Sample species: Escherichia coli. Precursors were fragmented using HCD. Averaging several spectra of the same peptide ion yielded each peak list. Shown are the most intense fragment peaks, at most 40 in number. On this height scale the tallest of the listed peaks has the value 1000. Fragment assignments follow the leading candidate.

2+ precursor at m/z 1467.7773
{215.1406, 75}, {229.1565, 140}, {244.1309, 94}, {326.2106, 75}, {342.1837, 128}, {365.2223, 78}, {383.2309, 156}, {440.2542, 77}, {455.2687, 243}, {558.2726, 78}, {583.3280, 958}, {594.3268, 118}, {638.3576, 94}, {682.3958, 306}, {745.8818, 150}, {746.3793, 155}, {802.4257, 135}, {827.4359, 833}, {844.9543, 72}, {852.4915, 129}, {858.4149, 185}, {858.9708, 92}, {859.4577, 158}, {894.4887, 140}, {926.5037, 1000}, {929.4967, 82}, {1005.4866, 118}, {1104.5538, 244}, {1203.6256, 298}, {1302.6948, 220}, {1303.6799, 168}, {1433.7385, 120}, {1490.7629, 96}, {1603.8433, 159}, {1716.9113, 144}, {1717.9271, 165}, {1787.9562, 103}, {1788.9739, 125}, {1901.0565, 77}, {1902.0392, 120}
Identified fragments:
b5: 558.2726
b14(2+): 745.8818
b14(2+) 13C: 746.3793
b15(2+): 802.4257
b8: 858.4149
b16(2+): 858.9708
b17(2+): 894.4887
y8-H2O: 929.4967
b9: 1005.4866
b10: 1104.5538
b11: 1203.6256
b12: 1302.6948
b12 13C: 1303.6799
b13: 1433.7385
b14: 1490.7629
b15: 1603.8433
b16: 1716.9113
b16 13C: 1717.9271
b17: 1787.9562
b17 13C: 1788.9739
b18: 1901.0565
b18 13C: 1902.0392
Proposed peptide: YSGHISNVFVVVMGLIAISAIFYSLFS (confidence 0.90)
Chemical formula: C141H212N30O36S
Monoisotopic mass: 2933.5401 Da
Intensity explained: 40%
Backbone bonds with an ion: 12 of 26